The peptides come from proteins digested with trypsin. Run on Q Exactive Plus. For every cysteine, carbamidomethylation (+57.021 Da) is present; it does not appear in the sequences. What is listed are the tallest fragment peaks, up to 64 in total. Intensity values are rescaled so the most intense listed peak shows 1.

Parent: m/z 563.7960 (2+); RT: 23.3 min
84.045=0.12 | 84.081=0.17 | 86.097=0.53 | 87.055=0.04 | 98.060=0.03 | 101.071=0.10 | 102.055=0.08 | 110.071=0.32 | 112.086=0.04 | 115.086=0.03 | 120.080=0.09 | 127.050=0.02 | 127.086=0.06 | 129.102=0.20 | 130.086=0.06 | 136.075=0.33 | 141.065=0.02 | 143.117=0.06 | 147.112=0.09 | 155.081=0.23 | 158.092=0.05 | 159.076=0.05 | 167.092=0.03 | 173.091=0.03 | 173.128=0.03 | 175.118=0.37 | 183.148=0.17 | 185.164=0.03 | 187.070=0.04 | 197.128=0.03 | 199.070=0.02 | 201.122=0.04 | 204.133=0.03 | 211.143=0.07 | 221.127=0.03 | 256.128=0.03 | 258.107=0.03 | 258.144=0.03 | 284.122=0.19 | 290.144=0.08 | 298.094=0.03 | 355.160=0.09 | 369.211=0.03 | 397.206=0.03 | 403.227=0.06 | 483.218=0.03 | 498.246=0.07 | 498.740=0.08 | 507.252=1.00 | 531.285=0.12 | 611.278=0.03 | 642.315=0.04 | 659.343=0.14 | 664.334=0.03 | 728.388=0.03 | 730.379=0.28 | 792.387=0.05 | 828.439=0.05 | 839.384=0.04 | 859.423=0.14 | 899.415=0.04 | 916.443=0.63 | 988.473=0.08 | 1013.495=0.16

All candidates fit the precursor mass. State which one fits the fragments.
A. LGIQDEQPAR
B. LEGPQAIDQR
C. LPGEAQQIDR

Candidate C, LPGEAQQIDR. Totals of matched b and y ions: 3 for A, 6 for B and 12 for C.

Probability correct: 99%
Annotated peaks: imm(E-H2O) (84.045); imm(L/I) (86.097); imm(Q) (101.071); imm(E) (102.055); imm(R-NH3) (112.086); internal-PG-CO (127.086); internal-PG (155.081); y1-NH3 (158.092); internal-GE-CO (159.076); y1 (175.118); a2 (183.148); internal-GE (187.070); b2 (211.143); internal-GEA (258.107); internal-PGE (284.122); y2 (290.144); internal-PGEA (355.160); a4 (369.211); b4 (397.206); y3 (403.227); internal-PGEAQ (483.218); y9-H2O^2+ (498.246); y9-NH3^2+ (498.740); y9^2+ (507.252); y4 (531.285); internal-PGEAQQ (611.278); y5-NH3 (642.315); y5 (659.343); y6 (730.379); y7 (859.423); y8-NH3 (899.415); y8 (916.443); y9 (1013.495)